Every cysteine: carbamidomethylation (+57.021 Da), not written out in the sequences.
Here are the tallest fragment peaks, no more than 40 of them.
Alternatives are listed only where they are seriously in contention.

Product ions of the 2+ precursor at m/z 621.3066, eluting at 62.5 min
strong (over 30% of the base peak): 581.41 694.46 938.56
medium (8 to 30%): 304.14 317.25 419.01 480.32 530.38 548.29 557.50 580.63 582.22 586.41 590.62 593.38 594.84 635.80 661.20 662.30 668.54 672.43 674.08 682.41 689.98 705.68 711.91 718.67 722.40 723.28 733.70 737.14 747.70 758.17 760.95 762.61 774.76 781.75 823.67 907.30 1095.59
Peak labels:
317.25	y3 +GLK
480.32	y4 +Y
581.41	y5 +T
694.46	y6 +I
823.67	y7 +E
938.56	y8 +D
304.14	b2 +[Formyl]-FQ
548.29	b4 +DE
1095.59	b9
582.22	y5 isotope
Call: [Formyl]-FQDEITYGLK
Probability: 90%
Mods: formylation on the N-terminus | Chemical formula: C57H84N12O19 | Share of listed intensity explained: 45% | Bonds covered: 7 of 9 | Observed mass: 1240.599 Da | Order not shown by the fragments: F1-Q2, G8-L9

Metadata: Organisms in this study: Mus musculus and Rattus norvegicus. Conditions of this sample: material: brain membrane fraction; treatment: affinity purification with anti-RTN4R; method: Orbitrap Elite, CID top10. Protease: trypsin. Fragments were measured at unit resolution, so match them within 0.5 m/z.